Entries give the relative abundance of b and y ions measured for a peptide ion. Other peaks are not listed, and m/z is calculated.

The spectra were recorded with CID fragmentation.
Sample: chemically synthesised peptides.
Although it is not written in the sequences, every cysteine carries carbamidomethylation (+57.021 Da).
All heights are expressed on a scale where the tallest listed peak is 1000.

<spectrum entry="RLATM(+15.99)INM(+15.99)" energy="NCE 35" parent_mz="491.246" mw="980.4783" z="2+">
<Mz>166.053 270.192 280.096 341.230 351.702 393.180 408.723 442.277 540.216 589.313 641.263 702.397 712.300 816.440 825.384</Mz>
<rel_int>159 61 415 207 183 183 219 219 98 427 171 1000 73 585 73</rel_int>
<ann>"y1" "b2" "y2" "b3" "b6++" "y3" "b7++" "b4" "y4" "b5" "y5" "b6" "y6" "b7" "y7"</ann>
</spectrum>

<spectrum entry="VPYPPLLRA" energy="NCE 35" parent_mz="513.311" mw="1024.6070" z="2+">
<Mz>197.128 285.192 333.719 359.240 360.192 415.250 457.245 463.777 468.787 472.324 569.377 666.430 667.381 829.493 926.546</Mz>
<rel_int>140 50 680 30 290 450 30 760 40 10 360 1000 310 330 30</rel_int>
<ann>"b2" "y5++" "y6++" "y3" "b3" "y7++" "b4" "y8++" "b8++" "y4" "y5" "y6" "b6" "y7" "y8"</ann>
</spectrum>

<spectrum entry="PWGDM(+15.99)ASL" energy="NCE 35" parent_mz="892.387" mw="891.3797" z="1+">
<Mz>284.139 341.161 437.206 456.188 552.233 603.223 609.255 674.260 761.292 795.334</Mz>
<rel_int>100 100 120 1000 30 290 150 640 620 240</rel_int>
<ann>"b2" "b3" "y4" "b4" "y5" "b5" "y6" "b6" "b7" "y7"</ann>
</spectrum>

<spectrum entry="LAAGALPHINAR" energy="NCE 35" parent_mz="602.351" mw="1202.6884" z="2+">
<Mz>313.187 354.201 360.199 384.224 410.743 473.283 474.772 479.777 497.308 510.291 545.809 610.342 707.395 731.420 820.479 844.504 891.516 948.537 1019.574</Mz>
<rel_int>30 50 40 140 20 30 80 40 190 280 80 20 1000 20 170 40 30 40 30</rel_int>
<ann>"b4" "y6++" "y3" "b5" "y7++" "y4" "y9++" "b10++" "b6" "y10++" "y11++" "y5" "y6" "b8" "y7" "b9" "y8" "y9" "y10"</ann>
</spectrum>

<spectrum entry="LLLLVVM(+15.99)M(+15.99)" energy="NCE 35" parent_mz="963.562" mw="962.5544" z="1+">
<Mz>313.089 340.259 412.157 453.344 511.225 552.412 624.310 651.480 737.394 798.516</Mz>
<rel_int>410 60 1000 100 380 670 410 820 530 940</rel_int>
<ann>"y2" "b3" "y3" "b4" "y4" "b5" "y5" "b6" "y6" "b7"</ann>
</spectrum>

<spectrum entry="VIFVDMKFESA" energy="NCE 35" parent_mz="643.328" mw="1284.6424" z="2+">
<Mz>213.160 306.130 356.670 360.228 414.184 417.233 453.198 459.297 490.767 537.252 555.289 574.324 581.293 593.794 598.805 705.364 712.333 827.360 833.459 926.429 980.527 1073.497 1109.570 1186.581 1196.602</Mz>
<rel_int>190 20 30 260 30 10 60 190 20 480 160 180 200 80 740 180 210 700 90 350 80 1000 460 10 20</rel_int>
<ann>"b2" "y3" "y6++" "b3" "y7++" "b7++" "y4" "b4" "b8++" "y9++" "b9++" "b5" "y5" "y10++" "b10++" "b6" "y6" "y7" "b7" "y8" "b8" "y9" "b9" "y10" "b10"</ann>
</spectrum>

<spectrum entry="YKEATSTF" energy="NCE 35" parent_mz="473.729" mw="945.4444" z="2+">
<Mz>166.086 246.626 267.134 292.166 340.666 354.166 391.190 392.198 421.208 455.214 492.245 526.251 593.293 655.293 680.325 781.373 783.388</Mz>
<rel_int>280 10 130 200 20 130 60 130 40 1000 280 30 220 230 120 470 40</rel_int>
<ann>"y1" "b4++" "y2" "b2" "b6++" "y3" "b7++" "y7++" "b3" "y4" "b4" "y5" "b5" "y6" "b6" "b7" "y7"</ann>
</spectrum>

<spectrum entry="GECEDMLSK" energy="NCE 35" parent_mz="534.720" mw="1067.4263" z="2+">
<Mz>187.071 234.145 347.229 441.688 476.145 478.269 506.210 591.172 593.296 722.212 835.296 882.370 922.328</Mz>
<rel_int>90 100 160 1000 40 60 30 30 110 280 120 450 60</rel_int>
<ann>"b2" "y2" "y3" "y7++" "b4" "y4" "y8++" "b5" "y5" "b6" "b7" "y7" "b8"</ann>
</spectrum>

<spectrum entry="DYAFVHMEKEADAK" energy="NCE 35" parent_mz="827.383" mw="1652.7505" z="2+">
<Mz>279.098 333.177 350.135 404.214 497.203 529.750 533.257 561.258 579.285 596.271 625.779 652.819 661.352 688.337 718.811 733.330 754.330 769.869 790.394 864.371 921.435 993.413 1058.494 1121.508 1157.562 1250.551 1304.630 1321.588 1375.667 1436.615 1507.652</Mz>
<rel_int>160 80 320 130 220 180 110 10 140 100 40 180 280 370 160 250 190 450 190 150 430 230 1000 90 330 50 90 140 30 570 80</rel_int>
<ann>"b2" "y3" "b3" "y4" "b4" "y9++" "y5" "b9++" "y10++" "b5" "b10++" "y11++" "y6" "y12++" "b12++" "b6" "b13++" "y13++" "y7" "b7" "y8" "b8" "y9" "b9" "y10" "b10" "y11" "b11" "y12" "b12" "b13"</ann>
</spectrum>

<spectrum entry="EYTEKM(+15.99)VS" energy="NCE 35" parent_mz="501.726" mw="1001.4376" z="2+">
<Mz>205.118 240.628 293.113 326.153 352.154 355.673 394.161 399.671 437.205 449.205 480.249 523.203 609.291 651.298 710.339 798.334 897.402</Mz>
<rel_int>143 36 214 18 89 464 71 107 143 893 1000 54 232 54 571 161 214</rel_int>
<ann>"y2" "y4++" "b2" "b5++" "y3" "y6++" "b3" "b6++" "y7++" "b7++" "y4" "b4" "y5" "b5" "y6" "b6" "b7"</ann>
</spectrum>

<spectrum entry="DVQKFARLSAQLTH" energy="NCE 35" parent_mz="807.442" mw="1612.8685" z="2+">
<Mz>257.124 343.161 370.208 463.264 471.256 479.777 498.267 498.783 523.293 558.812 569.304 572.317 618.325 622.841 636.365 656.336 679.383 689.362 700.394 729.907 749.928 769.420 845.463 925.521 958.547 996.559 1045.579 1116.616 1143.627 1244.675 1271.722 1357.759 1399.781 1458.806</Mz>
<rel_int>200 110 190 30 40 10 100 40 20 40 240 70 170 200 220 280 380 90 430 970 1000 150 240 210 270 320 250 520 520 600 120 820 20 830</rel_int>
<ann>"y2" "b3" "y3" "y8++" "b4" "b8++" "y4" "y9++" "b9++" "b10++" "y5" "y10++" "b5" "b11++" "y11++" "y6" "b12++" "b6" "y12++" "b13++" "y13++" "y7" "b7" "y8" "b8" "y9" "b9" "b10" "y10" "b11" "y11" "b12" "y12" "b13"</ann>
</spectrum>

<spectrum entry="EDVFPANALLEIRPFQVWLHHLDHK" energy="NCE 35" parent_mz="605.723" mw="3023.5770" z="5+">
<Mz>284.172 491.214 571.643 588.266 592.820 652.352 659.304 690.046 727.741 751.420 773.346 783.420 789.434 844.384 845.464 957.468</Mz>
<rel_int>29 29 29 57 86 557 14 1000 257 171 29 14 186 71 43 29</rel_int>
<ann>"y2" "b4" "y13+++" "b5" "y9++" "y15+++" "b6" "y16+++" "y17+++" "y18+++" "b7" "b14++" "y19+++" "b8" "y21+++" "b9"</ann>
</spectrum>

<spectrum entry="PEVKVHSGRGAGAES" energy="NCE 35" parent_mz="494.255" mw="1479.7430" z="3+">
<Mz>227.103 326.171 345.700 389.216 434.188 464.715 514.249 553.334 559.807 578.297 588.318 623.836 627.831 688.357 690.393 692.352 704.332 791.364 928.423</Mz>
<rel_int>137 41 164 41 27 96 27 27 55 82 68 247 384 1000 55 178 41 123 14</rel_int>
<ann>"b2" "b3" "b6++" "b7++" "y5" "y10++" "y11++" "b5" "b11++" "y12++" "b12++" "b13++" "y13++" "b14++" "b6" "y14++" "y8" "y9" "y10"</ann>
</spectrum>

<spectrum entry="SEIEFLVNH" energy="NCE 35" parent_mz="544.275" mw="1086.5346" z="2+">
<Mz>156.077 217.082 270.120 330.166 369.188 379.695 436.237 459.209 482.272 500.759 606.277 629.341 719.361 758.383 818.429 871.467 932.472</Mz>
<rel_int>10 600 200 330 630 20 550 420 500 70 250 910 420 980 180 1000 20</rel_int>
<ann>"y1" "b2" "y2" "b3" "y3" "y6++" "y7++" "b4" "y4" "y8++" "b5" "y5" "b6" "y6" "b7" "y7" "b8"</ann>
</spectrum>